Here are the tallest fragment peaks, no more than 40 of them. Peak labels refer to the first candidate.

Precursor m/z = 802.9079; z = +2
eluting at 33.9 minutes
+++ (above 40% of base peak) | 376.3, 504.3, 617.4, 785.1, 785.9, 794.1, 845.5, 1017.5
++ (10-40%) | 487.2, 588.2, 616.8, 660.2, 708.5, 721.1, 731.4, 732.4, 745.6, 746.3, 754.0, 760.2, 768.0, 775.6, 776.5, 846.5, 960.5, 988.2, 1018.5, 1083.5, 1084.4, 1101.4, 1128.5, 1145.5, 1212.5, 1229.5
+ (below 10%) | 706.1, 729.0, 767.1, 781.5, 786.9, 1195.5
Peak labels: y1 (376.3); y2 (504.3); y3 (617.4); y4 (731.4); y5 (845.5); y6 (960.5); y7 (1017.5); y8 (1145.5); y9++ (616.8); y10++ (660.2); y12++ (746.3); b6 (588.2); b8 (760.2); b11 (1101.4); b12 (1229.5); y2-NH3 (487.2); y8-NH3 (1128.5); b11-H2O (1083.5); b11-NH3 (1084.4); b12-NH3 (1212.5); precursor-H2O++ (794.1); y4 iso1 (732.4); y5 iso1 (846.5); y7 iso1 (1018.5)
Rank 1: IGDSSQGDNNLQK(+229.16)
Confidence in the match: 0.99
PTMs: a TMT 6/10/11-plex tag on K13
Calculated monoisotopic mass: 1603.8005 Da
Precursor error: +0.5 ppm
Explained intensity: 70%
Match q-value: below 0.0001
Protein match: Ubiquitin-protein ligase E3A (UBE3A, Q05086)
Residues: 214-226
Measured neutral mass: 1603.801 Da

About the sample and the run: Taxonomy: Homo sapiens. Conditions of this sample: strain: SH-SY5Y; material: cell lysate; extract: streptavidin enrichment of probe-labelled proteins. The digest was prepared with trypsin. Spectra were acquired by CID fragmentation; the instrument was Orbitrap Fusion Lumos. Fragment tolerance: 0.5 m/z.